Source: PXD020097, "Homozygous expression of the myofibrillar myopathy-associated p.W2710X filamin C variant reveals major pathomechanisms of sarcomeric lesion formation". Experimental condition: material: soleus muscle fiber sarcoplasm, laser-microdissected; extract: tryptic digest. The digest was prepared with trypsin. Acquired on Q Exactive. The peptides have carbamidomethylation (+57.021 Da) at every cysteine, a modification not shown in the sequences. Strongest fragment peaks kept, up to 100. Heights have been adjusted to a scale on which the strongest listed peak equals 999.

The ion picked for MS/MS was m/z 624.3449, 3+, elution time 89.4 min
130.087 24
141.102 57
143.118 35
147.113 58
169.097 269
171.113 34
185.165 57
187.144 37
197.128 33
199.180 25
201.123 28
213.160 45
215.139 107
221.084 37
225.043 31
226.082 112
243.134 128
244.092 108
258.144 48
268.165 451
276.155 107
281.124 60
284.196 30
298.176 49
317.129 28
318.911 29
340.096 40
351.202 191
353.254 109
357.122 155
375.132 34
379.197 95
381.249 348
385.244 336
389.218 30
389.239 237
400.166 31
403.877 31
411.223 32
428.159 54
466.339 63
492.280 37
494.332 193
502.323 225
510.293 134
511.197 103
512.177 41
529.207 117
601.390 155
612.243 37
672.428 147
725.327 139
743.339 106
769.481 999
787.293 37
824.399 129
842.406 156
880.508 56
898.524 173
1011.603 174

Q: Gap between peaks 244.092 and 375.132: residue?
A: Subtraction gives 131.040, which matches the residue mass of methionine (M) (131.040).

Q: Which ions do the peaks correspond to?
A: 130.087 (y1-NH3), 141.102 (int(PA-CO)), 143.118 (int(AV-CO)), 147.113 (y1), 169.097 (int(PA)), 171.113 (int(AV)), 185.165 (int(VL-CO)), 187.144 (int(TL-CO)), 197.128 (int(TL-H2O)), 201.123 (int(TV)), 213.160 (int(VL)), 215.139 (int(TL)), 226.082 (b2-H2O), 243.134 (int(LE)), 244.092 (b2), 258.144 (y2-H2O), 268.165 (int(PAV)), 276.155 (y2), 284.196 (int(AVI)), 317.129 (int(NMA)), 357.122 (b3-H2O), 375.132 (b3), 381.249 (int(PAVI)), 385.244 (y7++), 389.239 (y3), 411.223 (int(LEPA)), 428.159 (b4-H2O), 494.332 (int(PAVII)), 502.323 (y4), 529.207 (b5-H2O), 601.390 (y5), 672.428 (y6), 743.339 (b7-H2O), 769.481 (y7), 842.406 (b8-H2O), 880.508 (y8-H2O), 898.524 (y8), 1011.603 (y9)

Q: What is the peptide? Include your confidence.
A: ENMATLTVLEPAVIIEK (99%)

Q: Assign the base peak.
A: m/z 769.481, ion y7, the last 7 residues (PAVIIEK), charge 1+.

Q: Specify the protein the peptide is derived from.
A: Titin (Ttn, A2ASS6), residues 6581 to 6597.